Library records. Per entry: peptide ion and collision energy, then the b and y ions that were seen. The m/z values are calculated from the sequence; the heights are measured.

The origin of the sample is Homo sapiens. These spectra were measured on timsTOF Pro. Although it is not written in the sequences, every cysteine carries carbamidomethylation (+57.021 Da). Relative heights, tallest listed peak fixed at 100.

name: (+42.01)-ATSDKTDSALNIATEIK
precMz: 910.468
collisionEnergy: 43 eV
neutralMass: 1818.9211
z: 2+
MZ: [260.197, 302.135, 561.324, 674.408, 788.451, 848.363, 901.535, 919.400, 972.572, 1032.484, 1146.527, 1259.611, 1560.739]
intensity: [53, 62, 25, 61, 45, 22, 10, 31, 100, 36, 57, 21, 24]
annotation: ["y2", "b3", "y5", "y6", "y7", "b8", "y8", "b9", "y9", "b10", "b11", "b12", "b15"]

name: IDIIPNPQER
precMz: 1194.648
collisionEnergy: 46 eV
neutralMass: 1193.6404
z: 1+
MZ: [342.202, 455.286, 529.273, 740.369, 853.453, 966.537]
intensity: [100, 12, 12, 37, 33, 70]
annotation: ["b3", "b4", "y4", "y6", "y7", "y8"]

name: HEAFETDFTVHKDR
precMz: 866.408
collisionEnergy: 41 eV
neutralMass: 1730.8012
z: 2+
MZ: [267.109, 338.146, 418.241, 485.214, 555.300, 614.257, 654.368, 715.305, 755.416, 830.332, 902.484, 977.400, 1017.511, 1118.559, 1247.601, 1594.750]
intensity: [45, 68, 74, 25, 47, 23, 37, 10, 36, 41, 24, 25, 70, 47, 100, 45]
annotation: ["b2", "b3", "y3", "b4", "y4", "b5", "y5", "b6", "y6", "b7", "y7", "b8", "y8", "y9", "y10", "y13"]